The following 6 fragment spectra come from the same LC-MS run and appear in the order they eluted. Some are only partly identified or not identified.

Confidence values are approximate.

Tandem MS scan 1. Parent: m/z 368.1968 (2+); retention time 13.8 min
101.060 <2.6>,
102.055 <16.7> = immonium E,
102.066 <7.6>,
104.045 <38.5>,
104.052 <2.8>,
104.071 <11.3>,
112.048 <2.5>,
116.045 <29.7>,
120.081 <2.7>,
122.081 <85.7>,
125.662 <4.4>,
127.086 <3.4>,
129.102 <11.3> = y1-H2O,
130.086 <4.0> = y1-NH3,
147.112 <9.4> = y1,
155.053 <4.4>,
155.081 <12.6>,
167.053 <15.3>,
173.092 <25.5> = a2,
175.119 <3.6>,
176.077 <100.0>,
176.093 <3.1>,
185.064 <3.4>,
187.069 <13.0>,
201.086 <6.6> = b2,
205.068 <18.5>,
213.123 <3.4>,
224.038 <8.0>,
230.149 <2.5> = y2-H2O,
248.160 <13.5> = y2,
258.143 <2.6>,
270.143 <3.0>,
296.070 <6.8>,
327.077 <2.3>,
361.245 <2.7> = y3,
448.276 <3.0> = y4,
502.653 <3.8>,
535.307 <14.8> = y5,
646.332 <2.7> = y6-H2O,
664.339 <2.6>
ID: AESSLTK (confidence 95%)

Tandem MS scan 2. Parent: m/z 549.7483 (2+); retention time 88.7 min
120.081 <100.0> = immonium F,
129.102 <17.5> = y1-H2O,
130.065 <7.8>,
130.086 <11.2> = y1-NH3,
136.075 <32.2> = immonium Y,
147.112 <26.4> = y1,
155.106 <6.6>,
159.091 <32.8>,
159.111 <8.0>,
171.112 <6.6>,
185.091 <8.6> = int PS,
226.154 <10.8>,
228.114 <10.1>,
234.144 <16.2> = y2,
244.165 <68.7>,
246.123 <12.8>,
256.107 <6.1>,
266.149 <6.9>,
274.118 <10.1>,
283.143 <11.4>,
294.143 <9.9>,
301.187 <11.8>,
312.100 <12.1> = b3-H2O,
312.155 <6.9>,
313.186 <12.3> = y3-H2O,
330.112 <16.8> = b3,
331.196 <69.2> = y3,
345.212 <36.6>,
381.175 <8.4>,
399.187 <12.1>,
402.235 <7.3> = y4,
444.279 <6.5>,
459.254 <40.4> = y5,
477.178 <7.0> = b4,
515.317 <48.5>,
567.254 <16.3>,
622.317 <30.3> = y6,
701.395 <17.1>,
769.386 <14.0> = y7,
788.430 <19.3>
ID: C[Pyro-carbamidomethyl]SVFYGAPSK (confidence 70%)

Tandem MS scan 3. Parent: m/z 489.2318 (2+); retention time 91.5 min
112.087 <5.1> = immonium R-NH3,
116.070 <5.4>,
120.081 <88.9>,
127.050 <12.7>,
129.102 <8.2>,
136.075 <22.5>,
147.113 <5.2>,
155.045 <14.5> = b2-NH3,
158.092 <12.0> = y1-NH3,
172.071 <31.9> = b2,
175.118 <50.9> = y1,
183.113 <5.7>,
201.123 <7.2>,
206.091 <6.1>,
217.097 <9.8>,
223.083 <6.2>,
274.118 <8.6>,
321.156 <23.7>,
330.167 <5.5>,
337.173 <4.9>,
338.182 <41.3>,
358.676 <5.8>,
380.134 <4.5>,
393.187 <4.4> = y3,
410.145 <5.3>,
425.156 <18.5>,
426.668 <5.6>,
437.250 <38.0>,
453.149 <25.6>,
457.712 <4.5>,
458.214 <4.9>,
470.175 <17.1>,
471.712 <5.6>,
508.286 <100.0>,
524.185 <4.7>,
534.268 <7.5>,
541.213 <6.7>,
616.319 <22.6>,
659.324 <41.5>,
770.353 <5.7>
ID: NGGAERAM[Oxidation]R (confidence 30%)

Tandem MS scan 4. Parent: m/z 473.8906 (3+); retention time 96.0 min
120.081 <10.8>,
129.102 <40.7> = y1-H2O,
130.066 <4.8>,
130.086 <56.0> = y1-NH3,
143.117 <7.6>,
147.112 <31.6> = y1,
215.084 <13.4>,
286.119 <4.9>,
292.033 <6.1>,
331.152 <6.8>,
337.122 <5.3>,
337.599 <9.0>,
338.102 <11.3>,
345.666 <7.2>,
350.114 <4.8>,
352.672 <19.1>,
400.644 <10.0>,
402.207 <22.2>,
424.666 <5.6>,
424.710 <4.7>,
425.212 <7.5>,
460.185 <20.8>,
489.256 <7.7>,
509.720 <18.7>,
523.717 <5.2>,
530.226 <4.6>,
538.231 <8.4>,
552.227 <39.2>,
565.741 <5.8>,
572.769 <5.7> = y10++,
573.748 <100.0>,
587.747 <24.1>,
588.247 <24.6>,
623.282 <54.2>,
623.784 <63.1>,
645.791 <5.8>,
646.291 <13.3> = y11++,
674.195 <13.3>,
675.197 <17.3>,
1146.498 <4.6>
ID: KM[Oxidation]TVTDQVN[Ammonia-loss]C[Carbamidomethyl]PK (confidence 20%); KM[Oxidation]TVTDQ[Ammonia-loss]VNC[Carbamidomethyl]PK (confidence 15%); KQC[Carbamidomethyl]VDHYNEVK (confidence 10%)

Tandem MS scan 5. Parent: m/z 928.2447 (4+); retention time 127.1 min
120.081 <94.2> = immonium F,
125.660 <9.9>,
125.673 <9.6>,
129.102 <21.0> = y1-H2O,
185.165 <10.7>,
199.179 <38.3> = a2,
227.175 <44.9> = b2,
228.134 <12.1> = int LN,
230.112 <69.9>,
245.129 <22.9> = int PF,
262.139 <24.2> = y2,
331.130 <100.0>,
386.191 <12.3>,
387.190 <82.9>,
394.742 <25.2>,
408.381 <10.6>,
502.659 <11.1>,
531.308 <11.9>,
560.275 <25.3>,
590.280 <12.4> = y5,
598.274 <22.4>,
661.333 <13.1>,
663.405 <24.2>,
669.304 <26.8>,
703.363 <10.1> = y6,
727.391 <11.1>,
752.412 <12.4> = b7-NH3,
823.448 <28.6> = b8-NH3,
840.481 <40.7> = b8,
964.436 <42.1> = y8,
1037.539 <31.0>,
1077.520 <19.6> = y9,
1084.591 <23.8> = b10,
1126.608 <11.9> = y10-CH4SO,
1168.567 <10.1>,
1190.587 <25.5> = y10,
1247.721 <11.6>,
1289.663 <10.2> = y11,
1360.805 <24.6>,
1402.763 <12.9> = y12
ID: ILLNTDVAPFISDFTAFQNVVLVLLNM[Oxidation]LDNVDK isolated at M+2 (confidence 90%)

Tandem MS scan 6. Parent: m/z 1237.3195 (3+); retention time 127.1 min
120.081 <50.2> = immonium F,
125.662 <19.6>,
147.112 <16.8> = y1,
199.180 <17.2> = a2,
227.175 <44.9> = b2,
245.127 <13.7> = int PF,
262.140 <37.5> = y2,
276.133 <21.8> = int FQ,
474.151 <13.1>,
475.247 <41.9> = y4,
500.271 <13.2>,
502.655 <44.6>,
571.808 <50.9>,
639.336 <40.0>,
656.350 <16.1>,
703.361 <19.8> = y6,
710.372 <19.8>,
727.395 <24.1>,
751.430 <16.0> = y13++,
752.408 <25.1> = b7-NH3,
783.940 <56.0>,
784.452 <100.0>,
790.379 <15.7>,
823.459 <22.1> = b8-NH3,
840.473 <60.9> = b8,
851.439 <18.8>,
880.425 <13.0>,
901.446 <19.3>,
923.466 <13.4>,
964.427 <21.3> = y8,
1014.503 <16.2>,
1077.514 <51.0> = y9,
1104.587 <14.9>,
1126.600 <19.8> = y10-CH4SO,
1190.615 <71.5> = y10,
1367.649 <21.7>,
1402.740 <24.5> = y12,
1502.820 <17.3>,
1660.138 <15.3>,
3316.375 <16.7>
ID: ILLNTDVAPFISDFTAFQN[Deamidated]VVLVLLNM[Oxidation]LDNVDK isolated at M+1 (confidence 50%); ILLNTDVAPFISDFTAFQNVVLVLLNM[Oxidation]LDNVDK isolated at M+2 (confidence 25%); ILLNTDVAPFISDFTAFQ[Deamidated]NVVLVLLNM[Oxidation]LDNVDK isolated at M+1 (confidence 10%)

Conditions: The study covers Mycobacterium tuberculosis and Homo sapiens. The sample: extract: FASP tryptic digest. The peptides result from digestion with trypsin. How were the spectra acquired? On Q Exactive, using HCD.